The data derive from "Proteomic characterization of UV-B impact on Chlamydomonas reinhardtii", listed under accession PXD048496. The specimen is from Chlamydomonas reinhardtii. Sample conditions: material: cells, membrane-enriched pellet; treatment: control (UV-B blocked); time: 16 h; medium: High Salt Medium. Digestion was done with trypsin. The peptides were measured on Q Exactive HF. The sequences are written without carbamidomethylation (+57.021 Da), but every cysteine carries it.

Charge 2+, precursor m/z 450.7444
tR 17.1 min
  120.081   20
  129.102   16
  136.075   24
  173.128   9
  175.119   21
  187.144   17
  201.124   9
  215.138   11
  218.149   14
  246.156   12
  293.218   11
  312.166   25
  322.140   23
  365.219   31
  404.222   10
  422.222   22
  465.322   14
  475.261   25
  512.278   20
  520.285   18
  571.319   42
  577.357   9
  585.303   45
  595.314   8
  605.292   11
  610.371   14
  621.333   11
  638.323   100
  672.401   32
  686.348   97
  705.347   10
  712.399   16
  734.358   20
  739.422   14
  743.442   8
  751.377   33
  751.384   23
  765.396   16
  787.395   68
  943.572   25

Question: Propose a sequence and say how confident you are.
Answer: LTTGYFAK
Probability: 0.99
Other possibilities: none

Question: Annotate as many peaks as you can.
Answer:
imm F 120.081
y_1-H2O 129.102
imm Y 136.075
a_2 187.144
y_2-NH3 201.124
b_2 215.138
y_2 218.149
internal TGY 322.140
y_3 365.219
y_5 585.303
y_6 686.348
y_7 787.395